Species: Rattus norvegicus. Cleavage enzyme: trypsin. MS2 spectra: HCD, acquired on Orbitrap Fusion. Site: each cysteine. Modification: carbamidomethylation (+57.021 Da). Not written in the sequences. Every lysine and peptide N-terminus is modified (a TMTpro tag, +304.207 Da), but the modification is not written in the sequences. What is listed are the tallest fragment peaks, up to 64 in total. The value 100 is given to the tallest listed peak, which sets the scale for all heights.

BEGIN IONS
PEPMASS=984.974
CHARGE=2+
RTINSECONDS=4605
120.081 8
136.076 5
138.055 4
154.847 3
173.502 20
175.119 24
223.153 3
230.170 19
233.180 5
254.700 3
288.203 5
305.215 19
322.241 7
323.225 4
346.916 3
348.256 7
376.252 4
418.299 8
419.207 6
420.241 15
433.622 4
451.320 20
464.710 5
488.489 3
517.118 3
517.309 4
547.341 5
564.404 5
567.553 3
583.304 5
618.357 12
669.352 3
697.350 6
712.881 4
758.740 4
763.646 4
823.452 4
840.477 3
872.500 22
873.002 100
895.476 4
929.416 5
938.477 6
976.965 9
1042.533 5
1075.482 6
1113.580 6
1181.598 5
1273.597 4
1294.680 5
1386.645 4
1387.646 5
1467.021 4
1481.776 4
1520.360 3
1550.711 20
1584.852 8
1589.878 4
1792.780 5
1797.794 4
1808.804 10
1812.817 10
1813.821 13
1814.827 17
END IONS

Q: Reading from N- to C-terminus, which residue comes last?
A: The residue is arginine (R).

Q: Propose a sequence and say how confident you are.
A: {"DYNCAFFETSAALR": 0.99}

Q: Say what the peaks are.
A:
immonium F: 120.081
immonium Y: 136.076
y1: 175.119
y2: 288.203
intact tag: 305.215
b1: 420.241
y5: 517.309
b2: 583.304
y6: 618.357
a3: 669.352
b3: 697.350
b6: 1075.482
y12: 1386.645
y12 13C: 1387.646

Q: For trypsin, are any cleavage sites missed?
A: No missed cleavages.

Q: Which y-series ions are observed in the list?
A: y1, y2, y5, y6 and y12.

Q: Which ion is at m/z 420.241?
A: m/z 420.241 is identified as b1, representing the first residue (D), charge 1+.